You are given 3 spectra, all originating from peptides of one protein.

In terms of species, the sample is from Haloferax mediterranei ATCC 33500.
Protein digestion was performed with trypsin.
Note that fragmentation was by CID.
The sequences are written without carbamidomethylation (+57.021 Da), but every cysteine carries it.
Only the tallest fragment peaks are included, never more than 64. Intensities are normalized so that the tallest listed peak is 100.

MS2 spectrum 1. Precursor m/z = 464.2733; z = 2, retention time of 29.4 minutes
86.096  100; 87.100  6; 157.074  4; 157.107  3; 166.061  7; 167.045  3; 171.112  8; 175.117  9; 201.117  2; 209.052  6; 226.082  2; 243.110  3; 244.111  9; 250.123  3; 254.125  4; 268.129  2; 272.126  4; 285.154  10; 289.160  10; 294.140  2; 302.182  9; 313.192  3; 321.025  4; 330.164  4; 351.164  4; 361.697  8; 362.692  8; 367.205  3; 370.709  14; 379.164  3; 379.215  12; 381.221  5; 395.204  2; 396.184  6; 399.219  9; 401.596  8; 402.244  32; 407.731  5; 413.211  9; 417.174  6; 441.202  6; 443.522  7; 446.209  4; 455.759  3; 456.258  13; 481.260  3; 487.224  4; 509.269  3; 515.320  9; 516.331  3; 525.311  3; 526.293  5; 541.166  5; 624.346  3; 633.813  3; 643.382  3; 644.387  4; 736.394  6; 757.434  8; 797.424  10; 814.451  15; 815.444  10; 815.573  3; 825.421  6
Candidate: IGNQIINR (almost certain)
Peak annotations:
- 86.096: immonium L/I
- 402.244: y3
- 814.451: y7
- 370.709: y6-NH3²⁺
- 379.215: y6²⁺
- 285.154: b3
- 289.160: y2
- 797.424: y7-NH3
- 175.117: y1
- 399.219: y7-NH3²⁺
- 515.320: y4
- 413.211: b4
- 171.112: b2
- 757.434: y6
- 736.394: b7-NH3
- 87.100: immonium L/I isotope
- 396.184: b4-NH3
- 526.293: b5
- 407.731: y7²⁺
- 157.107: y1-H2O
- 643.382: y5
- 509.269: b5-NH3
- 455.759: prec-NH3²⁺
- 395.204: b4-H2O
- 268.129: b3-NH3

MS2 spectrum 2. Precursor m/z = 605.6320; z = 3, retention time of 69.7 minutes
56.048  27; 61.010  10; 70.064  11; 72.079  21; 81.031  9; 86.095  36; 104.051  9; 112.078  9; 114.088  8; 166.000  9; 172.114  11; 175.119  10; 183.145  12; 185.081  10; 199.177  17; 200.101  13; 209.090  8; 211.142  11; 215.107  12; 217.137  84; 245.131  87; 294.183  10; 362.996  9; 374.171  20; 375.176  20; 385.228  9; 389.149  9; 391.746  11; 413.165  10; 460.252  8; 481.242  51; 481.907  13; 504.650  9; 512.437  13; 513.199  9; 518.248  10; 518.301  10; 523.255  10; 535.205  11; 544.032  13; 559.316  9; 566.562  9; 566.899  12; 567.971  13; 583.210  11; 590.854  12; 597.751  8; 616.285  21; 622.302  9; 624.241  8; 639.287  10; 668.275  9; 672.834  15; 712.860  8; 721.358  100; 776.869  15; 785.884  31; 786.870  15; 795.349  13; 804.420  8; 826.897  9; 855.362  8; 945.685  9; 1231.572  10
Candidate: MLEPLGEGYEHVIGDR (almost certain)
Peak annotations:
- 721.358: y13²⁺
- 245.131: b2
- 217.137: a2
- 481.242: y13³⁺
- 86.095: immonium L/I
- 785.884: y14²⁺
- 72.079: immonium V
- 616.285: y11²⁺
- 374.171: b3
- 672.834: y12²⁺
- 776.869: y14-H2O²⁺
- 211.142: PL internal
- 70.064: immonium P
- 175.119: y1
- 523.255: y9²⁺
- 1231.572: y11
- 104.051: immonium M
- 559.316: y5
- 460.252: y4

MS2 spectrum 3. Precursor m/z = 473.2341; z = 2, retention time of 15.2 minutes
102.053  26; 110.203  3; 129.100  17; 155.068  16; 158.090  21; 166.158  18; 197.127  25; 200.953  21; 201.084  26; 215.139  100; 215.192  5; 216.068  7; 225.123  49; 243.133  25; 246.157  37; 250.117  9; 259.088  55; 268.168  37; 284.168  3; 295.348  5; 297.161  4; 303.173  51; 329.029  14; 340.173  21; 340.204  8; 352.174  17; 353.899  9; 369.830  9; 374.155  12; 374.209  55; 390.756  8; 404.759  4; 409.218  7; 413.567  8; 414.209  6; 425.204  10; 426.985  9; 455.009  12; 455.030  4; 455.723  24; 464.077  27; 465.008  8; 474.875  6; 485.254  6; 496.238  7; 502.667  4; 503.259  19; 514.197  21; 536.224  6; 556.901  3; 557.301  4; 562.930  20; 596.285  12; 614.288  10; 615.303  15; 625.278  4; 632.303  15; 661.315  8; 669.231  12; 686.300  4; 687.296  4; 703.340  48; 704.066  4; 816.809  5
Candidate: ELAEEAGAR (almost certain)
Peak annotations:
- 215.139: a2
- 225.123: b2-H2O
- 703.340: y7
- 246.157: y2
- 102.053: a1
- 243.133: b2
- 158.090: y1-NH3
- 503.259: y5
- 352.174: y7²⁺
- 632.303: y6
- 425.204: b4-H2O
- 614.288: y6-H2O

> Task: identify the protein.
Glycosyl transferase (gtl, I3R4X6).

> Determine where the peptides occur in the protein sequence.
ELAEEAGAR (47-55), MLEPLGEGYEHVIGDR (98-113), IGNQIINR (128-135).

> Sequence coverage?
11% coverage, from 33 of 308 residues.